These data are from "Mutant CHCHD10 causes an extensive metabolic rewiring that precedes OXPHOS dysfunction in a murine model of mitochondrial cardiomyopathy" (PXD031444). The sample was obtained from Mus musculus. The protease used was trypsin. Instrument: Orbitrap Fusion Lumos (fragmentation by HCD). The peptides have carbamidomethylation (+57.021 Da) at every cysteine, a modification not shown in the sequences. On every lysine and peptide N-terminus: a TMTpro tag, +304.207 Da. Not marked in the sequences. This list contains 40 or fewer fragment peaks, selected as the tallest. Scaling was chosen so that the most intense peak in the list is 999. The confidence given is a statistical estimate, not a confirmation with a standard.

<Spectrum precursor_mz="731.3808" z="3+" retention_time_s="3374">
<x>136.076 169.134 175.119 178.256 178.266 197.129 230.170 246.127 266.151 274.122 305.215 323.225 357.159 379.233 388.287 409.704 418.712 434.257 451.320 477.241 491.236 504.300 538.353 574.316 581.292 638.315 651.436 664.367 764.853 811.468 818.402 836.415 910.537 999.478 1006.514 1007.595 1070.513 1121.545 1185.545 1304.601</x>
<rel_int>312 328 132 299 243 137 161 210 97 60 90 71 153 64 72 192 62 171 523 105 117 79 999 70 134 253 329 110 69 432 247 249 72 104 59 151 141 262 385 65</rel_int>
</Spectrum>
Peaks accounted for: y1+ = 451.320 | y2+ = 538.353 | y3+ = 651.436 | y4+ = 811.468 | y5+ = 910.537 | y6+ = 1007.595 | y6++ = 504.300 | b1+ = 434.257 | b2+ = 581.292 | b3+ = 638.315 | b5+ = 836.415 | b6+ = 999.478 | b7+ = 1070.513 | b8+ = 1185.545 | b3-CH4SO+ = 574.316 | b5-H2O+ = 818.402 | b7-CH4SO+ = 1006.514 | b8-CH4SO+ = 1121.545 | int(PV-CO) = 169.134 | int(PV) = 197.129 | int(CL-CO) = 246.127 | int(CL) = 274.122 | int(PVC) = 357.159 | immonium Y = 136.076 | cleaved tag = 305.215
Proposed peptides: {"EM[+15.9949]GPTYADPVCLSK": "99%"}
Modifications: oxidation on M2
Elemental formula: C83[13C]14H156N18[15N]4O30S2
Theoretical neutral mass: 2191.1150 Da
Mass error: +2.5 ppm
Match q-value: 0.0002